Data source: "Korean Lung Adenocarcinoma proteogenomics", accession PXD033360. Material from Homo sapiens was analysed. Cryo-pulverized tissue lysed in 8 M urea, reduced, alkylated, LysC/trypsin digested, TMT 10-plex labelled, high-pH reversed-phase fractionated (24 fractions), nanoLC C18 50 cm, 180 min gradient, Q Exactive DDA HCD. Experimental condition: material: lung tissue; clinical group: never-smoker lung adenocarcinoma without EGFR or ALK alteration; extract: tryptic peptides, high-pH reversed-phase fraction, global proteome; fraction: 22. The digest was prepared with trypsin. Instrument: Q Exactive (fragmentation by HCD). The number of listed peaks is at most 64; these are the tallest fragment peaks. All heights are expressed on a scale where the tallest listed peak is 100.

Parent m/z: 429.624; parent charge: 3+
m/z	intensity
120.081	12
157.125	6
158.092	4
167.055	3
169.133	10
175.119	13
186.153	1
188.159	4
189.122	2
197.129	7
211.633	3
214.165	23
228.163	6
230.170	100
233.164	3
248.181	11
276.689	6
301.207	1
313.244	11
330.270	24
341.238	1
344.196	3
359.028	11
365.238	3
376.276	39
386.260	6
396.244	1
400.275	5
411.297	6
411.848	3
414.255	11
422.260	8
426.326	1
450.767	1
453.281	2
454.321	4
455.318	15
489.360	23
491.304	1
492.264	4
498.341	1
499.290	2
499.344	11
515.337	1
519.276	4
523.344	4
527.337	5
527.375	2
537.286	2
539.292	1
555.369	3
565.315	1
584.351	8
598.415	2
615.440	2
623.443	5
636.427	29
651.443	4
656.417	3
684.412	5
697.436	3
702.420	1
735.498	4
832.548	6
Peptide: K(+229.16)PPVFLK(+229.16) - likely; else (+229.16)-KPPVFLK(+229.16) - long shot
Annotated peaks, assuming the first: 120.08 (imm F); 228.16 (b2++); 230.17 (tag ion); 276.69 (b3++); 330.27 (a1+); 344.20 (PVF internal); 376.28 (y1+); 455.32 (b2+); 489.36 (y2+); 623.44 (a4+); 636.43 (y3+); 651.44 (b4+); 735.50 (y4+); 832.55 (y5+)